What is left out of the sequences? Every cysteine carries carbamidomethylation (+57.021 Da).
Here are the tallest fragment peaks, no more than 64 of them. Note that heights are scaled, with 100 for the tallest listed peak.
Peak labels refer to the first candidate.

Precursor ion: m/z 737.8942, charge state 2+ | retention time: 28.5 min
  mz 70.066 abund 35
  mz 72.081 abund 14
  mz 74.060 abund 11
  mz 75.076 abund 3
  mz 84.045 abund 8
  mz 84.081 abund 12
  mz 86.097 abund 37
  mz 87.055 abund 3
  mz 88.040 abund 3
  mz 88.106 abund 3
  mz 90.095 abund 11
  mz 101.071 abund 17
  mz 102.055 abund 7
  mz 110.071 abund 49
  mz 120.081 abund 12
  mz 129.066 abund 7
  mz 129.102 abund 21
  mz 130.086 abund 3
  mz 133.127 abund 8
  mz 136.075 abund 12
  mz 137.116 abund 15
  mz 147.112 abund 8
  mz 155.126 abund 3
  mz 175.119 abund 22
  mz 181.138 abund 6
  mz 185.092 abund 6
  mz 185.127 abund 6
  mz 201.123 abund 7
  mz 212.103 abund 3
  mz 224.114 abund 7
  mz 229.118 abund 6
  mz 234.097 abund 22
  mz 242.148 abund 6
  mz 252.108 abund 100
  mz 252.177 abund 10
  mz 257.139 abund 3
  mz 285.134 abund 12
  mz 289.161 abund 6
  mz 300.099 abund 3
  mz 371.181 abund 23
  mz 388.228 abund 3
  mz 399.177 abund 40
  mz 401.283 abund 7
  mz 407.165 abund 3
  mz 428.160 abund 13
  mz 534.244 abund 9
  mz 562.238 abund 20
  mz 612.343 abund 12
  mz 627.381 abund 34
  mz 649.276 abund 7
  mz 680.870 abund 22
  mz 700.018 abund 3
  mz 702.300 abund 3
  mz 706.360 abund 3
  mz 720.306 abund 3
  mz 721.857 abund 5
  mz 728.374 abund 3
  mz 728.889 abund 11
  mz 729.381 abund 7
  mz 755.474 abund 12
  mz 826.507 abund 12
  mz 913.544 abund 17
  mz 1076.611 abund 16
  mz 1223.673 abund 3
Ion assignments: 175.119 = y1, 401.283 = y3, 627.381 = y5, 755.474 = y6, 826.507 = y7, 913.544 = y8, 1076.611 = y9, 1223.673 = y10, 612.343 = y10^2, 680.870 = y11^2, 252.108 = b3, 399.177 = b4, 562.238 = b5, 649.276 = b6, 720.306 = b7, 234.097 = b3-H2O, 702.300 = b7-H2O, 87.055 = a2, 224.114 = a3, 371.181 = a4, 534.244 = a5, 728.889 = p-H2O^2, 729.381 = p-NH3^2, 257.139 = int HF-CO, 285.134 = int HF, 70.066 = P immonium, 84.045 = E-H2O immonium, 84.081 = K-NH3 immonium, 86.097 = L/I immonium, 102.055 = E immonium, 110.071 = H immonium, 120.081 = F immonium, 136.075 = Y immonium
Match: GGHFYSAKPEILR (confidence 0.99)
PTMs: none
Elemental formula: C68H103N19O18
Protein's organism: Homo sapiens

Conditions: Source organism: Homo sapiens. Digestion of the proteins employed trypsin. Peptide fragmentation: HCD.